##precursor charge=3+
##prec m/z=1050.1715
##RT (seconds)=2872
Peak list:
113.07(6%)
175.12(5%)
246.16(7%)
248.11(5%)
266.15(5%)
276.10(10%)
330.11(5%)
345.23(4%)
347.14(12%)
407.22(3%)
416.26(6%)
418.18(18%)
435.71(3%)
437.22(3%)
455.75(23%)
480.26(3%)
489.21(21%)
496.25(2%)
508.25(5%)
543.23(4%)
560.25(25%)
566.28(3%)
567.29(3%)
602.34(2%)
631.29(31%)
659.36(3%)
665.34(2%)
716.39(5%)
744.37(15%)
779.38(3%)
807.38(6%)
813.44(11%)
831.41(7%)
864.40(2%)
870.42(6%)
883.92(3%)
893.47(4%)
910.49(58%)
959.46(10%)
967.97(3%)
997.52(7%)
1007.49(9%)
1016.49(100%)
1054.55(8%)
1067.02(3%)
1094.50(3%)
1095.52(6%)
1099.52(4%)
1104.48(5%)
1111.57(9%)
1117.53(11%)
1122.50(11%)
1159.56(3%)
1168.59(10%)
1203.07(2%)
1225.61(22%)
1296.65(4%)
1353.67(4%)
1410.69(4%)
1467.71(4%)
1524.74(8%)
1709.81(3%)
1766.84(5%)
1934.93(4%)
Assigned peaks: 175.12: y1+ +R, 246.16: y2+ +A, 345.23: y3+ +V, 416.26: y4+ +A, 602.34: y5+ +W, 659.36: y6+ +G, 716.39: y7+ +G, 813.44: y8+ +P, 407.22: y8++, 910.49: y9+ +P, 455.75: y9++, 997.52: y10+ +S, 1054.55: y11+ +G, 1111.57: y12+ +G, 1168.59: y13+ +G, 1225.61: y14+ +G, 1296.65: y15+ +A, 1353.67: y16+ +G, 1410.69: y17+ +G, 1467.71: y18+ +G, 1524.74: y19+ +G, 1709.81: y22+ +GGA, 1766.84: y23+ +G, 883.92: y23++, 1934.93: y25+ +PA, 967.97: y25++, 1067.02: y27++ +TP, 1095.52: y28++ +G, 1159.56: y30++ +GA, 1203.07: y31++ +S, 276.10: b2+ +(cam)-M(ox)A, 347.14: b3+ +A, 418.18: b4+ +A, 489.21: b5+ +A, 560.25: b6+ +A, 631.29: b7+ +A, 744.37: b8+ +L, 831.41: b9+ +S, 959.46: b11+ +GA, 1016.49: b12+ +G, 1117.53: b13+ +T, 893.47: y9-NH3+, 1007.49: y26-H2O++, 496.25: b6-CH4SO+, 567.29: b7-CH4SO+, 870.42: b10-H2O+, 1099.52: b13-H2O+, 248.11: a2+, 266.15: internal-PPA, 437.22: internal-PPAGGG, 566.28: internal-PPGGWA
Leading candidate: (cam)-M(ox)AAAAAALSGAGTPPAGGGAGGGGAGGGGSPPGGWAVAR
Assignment confidence: 0.75
Neutral mass: 3147.493 Da

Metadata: Organism: Homo sapiens. FOXK2 immunoprecipitates digested by S-Trap with trypsin/LysC; OGT gel bands in-gel trypsin digested, C8 ZipTip cleanup. nanoAcquity UPLC C18 nanoLC on Orbitrap Fusion Lumos; HCD-product-dependent EThcD for FOXK2, HCD for OGT. Conditions of this sample: material: immunoprecipitated FOXK2 protein; extract: FOXK2 immunoprecipitation, S-Trap digest. Digestion protease: trypsin. The mass spectrometer used was Orbitrap Fusion Lumos, with HCD as the fragmentation method.